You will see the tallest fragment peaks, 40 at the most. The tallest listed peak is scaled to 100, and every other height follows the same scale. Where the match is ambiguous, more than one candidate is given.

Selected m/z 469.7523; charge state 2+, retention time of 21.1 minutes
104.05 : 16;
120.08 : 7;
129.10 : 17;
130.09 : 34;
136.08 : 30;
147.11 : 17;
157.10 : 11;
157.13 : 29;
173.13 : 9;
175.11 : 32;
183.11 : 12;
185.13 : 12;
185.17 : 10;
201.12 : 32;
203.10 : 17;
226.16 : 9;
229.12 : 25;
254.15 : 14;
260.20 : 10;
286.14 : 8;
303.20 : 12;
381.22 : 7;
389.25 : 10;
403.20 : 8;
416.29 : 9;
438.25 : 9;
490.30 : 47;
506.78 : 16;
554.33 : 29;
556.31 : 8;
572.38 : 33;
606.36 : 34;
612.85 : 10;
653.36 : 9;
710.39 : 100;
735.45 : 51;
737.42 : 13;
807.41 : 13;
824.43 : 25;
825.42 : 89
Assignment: LDGYTLTR (99%)
Precursor mass error: +3.4 ppm; Intensity explained: 41%; Bond coverage: 5 of 7
Peak annotations: 136.08 imm(Y), 201.12 a2, 229.12 b2, 286.14 b3, 389.25 y3, 490.30 y4, 653.36 y5, 710.39 y6, 807.41 y7-H2O, 825.42 y7

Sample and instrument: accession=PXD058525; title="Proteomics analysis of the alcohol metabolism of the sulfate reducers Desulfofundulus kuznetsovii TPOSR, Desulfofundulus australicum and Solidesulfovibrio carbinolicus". Experimental condition: material: cells; genotype: wild type; treatment: electron donor: methanol; dose: 20 mM; medium: sulfate basal medium with cobalt and vitamin B12; time: mid-exponential phase. Proteins were cut into peptides with trypsin. Fragment spectra were generated by HCD and measured on Orbitrap Exploris 480.